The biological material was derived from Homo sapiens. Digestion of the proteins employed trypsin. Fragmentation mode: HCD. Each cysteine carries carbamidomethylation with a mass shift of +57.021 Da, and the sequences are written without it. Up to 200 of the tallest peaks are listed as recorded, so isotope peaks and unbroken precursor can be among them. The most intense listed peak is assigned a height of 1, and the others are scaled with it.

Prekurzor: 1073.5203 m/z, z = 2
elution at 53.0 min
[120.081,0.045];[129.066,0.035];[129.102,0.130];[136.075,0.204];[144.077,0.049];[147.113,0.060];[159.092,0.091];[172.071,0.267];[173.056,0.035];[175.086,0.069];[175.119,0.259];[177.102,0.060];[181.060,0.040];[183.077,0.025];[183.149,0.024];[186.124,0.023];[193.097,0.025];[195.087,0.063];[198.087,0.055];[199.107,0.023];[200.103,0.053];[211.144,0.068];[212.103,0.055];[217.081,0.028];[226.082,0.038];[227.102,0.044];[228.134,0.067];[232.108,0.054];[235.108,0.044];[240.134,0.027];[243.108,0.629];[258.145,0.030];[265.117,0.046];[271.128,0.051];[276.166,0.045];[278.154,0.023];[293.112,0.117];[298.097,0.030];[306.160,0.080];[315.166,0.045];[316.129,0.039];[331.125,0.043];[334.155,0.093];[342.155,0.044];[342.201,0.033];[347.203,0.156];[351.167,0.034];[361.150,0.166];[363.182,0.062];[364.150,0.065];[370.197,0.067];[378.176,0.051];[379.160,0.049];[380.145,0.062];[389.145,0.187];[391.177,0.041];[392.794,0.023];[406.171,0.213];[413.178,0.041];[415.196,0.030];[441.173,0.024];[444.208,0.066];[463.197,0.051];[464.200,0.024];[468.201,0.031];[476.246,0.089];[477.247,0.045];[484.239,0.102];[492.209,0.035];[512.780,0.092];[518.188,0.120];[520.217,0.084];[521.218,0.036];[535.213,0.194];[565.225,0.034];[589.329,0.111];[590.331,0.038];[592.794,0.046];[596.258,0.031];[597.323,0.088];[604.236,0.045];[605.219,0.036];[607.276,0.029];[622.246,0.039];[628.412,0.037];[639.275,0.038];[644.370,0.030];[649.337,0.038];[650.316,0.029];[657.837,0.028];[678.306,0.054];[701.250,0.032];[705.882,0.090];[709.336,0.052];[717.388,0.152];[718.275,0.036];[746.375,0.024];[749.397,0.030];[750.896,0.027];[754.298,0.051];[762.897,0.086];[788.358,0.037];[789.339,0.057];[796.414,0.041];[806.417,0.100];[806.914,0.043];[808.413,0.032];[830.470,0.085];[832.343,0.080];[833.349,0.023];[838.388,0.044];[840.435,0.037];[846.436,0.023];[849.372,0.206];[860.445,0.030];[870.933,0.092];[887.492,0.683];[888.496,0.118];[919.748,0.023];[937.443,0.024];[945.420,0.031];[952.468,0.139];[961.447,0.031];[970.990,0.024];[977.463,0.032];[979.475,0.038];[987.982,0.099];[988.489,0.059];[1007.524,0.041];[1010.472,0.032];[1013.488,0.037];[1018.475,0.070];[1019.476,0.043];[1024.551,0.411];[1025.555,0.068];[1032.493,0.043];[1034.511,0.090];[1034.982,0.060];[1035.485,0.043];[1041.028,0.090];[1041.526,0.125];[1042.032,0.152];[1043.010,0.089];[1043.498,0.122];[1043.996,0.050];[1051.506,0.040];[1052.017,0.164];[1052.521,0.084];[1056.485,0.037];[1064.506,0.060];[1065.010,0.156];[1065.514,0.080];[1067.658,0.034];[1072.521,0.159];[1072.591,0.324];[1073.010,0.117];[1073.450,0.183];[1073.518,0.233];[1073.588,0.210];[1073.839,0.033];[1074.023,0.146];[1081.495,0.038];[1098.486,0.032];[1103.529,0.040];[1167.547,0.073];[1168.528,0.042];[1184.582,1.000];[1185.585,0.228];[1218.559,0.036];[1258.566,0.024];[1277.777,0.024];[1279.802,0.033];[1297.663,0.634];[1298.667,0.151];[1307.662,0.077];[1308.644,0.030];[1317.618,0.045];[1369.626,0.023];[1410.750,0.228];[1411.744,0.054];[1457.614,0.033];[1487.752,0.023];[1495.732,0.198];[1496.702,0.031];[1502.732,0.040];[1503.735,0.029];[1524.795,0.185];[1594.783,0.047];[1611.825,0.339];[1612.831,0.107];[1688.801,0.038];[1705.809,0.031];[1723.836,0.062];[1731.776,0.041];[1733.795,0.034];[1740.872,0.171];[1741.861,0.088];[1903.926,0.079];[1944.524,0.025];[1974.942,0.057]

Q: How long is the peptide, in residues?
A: It contains 18 residues.

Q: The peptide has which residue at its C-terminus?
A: Arginine, written R.

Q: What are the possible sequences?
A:
- (+43.01)-QAYESNLICHGLQLEATR (99%)

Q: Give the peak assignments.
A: 175.119 -> y1 | 276.166 -> y2 | 347.203 -> y3 | 476.246 -> y4 | 589.329 -> y5 | 717.388 -> y6 | 830.470 -> y7 | 887.492 -> y8 | 1024.551 -> y9 | 512.780 -> y9(2+) | 1184.582 -> y10 | 592.794 -> y10(2+) | 1297.663 -> y11 | 649.337 -> y11(2+) | 1410.750 -> y12 | 705.882 -> y12(2+) | 1524.795 -> y13 | 762.897 -> y13(2+) | 1611.825 -> y14 | 806.417 -> y14(2+) | 1740.872 -> y15 | 870.933 -> y15(2+) | 1903.926 -> y16 | 952.468 -> y16(2+) | 987.982 -> y17(2+) | 172.071 -> b1 | 243.108 -> b2 | 406.171 -> b3 | 535.213 -> b4 | 622.246 -> b5 | 849.372 -> b7 | 1007.524 -> y9-NH3 | 1167.547 -> y10-NH3 | 1723.836 -> y15-NH3 | 979.475 -> y17-NH3(2+) | 226.082 -> b2-NH3 | 389.145 -> b3-NH3 | 518.188 -> b4-NH3 | 604.236 -> b5-H2O | 605.219 -> b5-NH3 | 718.275 -> b6-H2O | 832.343 -> b7-NH3 | 977.463 -> b17-H2O(2+) | 144.077 -> a1 | 378.176 -> a3 | 1064.506 -> precursor-H2O(2+) | 1065.010 -> precursor-NH3(2+) | 1073.518 -> precursor(2+) | 195.087 -> int(HG) | 217.081 -> int(ES) | 228.134 -> int(NL) | 235.108 -> int(AY) | 265.117 -> int(YE-CO) | 293.112 -> int(YE) | 298.097 -> int(CH) | 315.166 -> int(SNL) | 331.125 -> int(ESN) | 364.150 -> int(AYE) | 380.145 -> int(YES) | 444.208 -> int(ESNL) | 468.201 -> int(ICHG) | 136.075 -> imm. Y | 477.247 -> y4 iso1 | 590.331 -> y5 iso1 | 806.914 -> y14(2+) iso1 | 833.349 -> b7-NH3 iso1 | 888.496 -> y8 iso1 | 988.489 -> y17(2+) iso1 | 1025.555 -> y9 iso1 | 1065.514 -> precursor-NH3(2+) iso1 | 1074.023 -> precursor(2+) iso1 | 1185.585 -> y10 iso1 | 1298.667 -> y11 iso1 | 1411.744 -> y12 iso1 | 1612.831 -> y14 iso1 | 1741.861 -> y15 iso1

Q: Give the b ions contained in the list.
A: b1, b2, b3, b4, b5 and b7.

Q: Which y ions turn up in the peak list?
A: y1, y2, y3, y4, y5, y6, y7, y8, y9, y10, y11, y12, y13, y14, y15, y16 and y17.

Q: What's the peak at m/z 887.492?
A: The m/z 887.492 peak is y8, meaning the last 8 residues (GLQLEATR), charge 1+.